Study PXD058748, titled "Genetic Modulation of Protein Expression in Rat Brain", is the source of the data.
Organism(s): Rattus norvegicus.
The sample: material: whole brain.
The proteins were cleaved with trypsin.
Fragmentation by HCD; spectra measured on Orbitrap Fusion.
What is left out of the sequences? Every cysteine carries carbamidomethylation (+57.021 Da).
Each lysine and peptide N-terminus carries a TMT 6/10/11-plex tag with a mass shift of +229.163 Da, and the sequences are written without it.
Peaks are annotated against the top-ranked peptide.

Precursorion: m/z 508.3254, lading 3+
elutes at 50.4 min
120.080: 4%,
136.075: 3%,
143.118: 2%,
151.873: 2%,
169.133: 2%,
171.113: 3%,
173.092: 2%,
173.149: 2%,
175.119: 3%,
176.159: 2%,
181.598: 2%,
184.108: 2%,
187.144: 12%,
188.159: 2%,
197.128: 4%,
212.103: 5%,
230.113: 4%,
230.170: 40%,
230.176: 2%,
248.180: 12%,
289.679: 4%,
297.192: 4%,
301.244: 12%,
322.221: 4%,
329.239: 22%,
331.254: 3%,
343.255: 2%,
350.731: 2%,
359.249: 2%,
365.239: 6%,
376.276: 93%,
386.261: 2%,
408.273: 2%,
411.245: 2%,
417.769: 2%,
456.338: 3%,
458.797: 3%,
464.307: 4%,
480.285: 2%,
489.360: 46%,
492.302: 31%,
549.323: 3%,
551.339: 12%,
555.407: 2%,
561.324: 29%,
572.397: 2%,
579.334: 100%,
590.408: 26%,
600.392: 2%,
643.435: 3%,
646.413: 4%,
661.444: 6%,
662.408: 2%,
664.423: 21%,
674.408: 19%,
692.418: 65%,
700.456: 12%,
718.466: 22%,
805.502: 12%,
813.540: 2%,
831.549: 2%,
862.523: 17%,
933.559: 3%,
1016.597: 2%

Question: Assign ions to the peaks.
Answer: 376.28 y1 +K, 489.36 y2 +L, 590.41 y3 +T, 661.44 y4 +A, 718.47 y5 +G, 831.55 y6 +L, 329.24 b1 +V, 492.30 b2 +Y, 579.33 b3 +S, 692.42 b4 +I, 805.50 b5 +L, 862.52 b6 +G, 933.56 b7 +A, 359.25 y1-NH3, 572.40 y3-H2O, 643.44 y4-H2O, 322.22 y4-H2O++, 700.46 y5-H2O, 350.73 y5-H2O++, 813.54 y6-H2O, 561.32 b3-H2O, 674.41 b4-H2O, 1016.60 b8-H2O, 301.24 a1, 464.31 a2, 551.34 a3, 664.42 a4, 143.12 int(LG-CO), 171.11 int(LG), 173.09 int(AT), 212.10 int(GAT-H2O), 230.11 int(GAT), 136.08 immonium Y, 230.17 cleaved tag

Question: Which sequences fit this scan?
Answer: VYSILGATLK (very high)

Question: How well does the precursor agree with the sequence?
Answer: Calculation gives m/z 508.3251, hence an error of +0.5 ppm.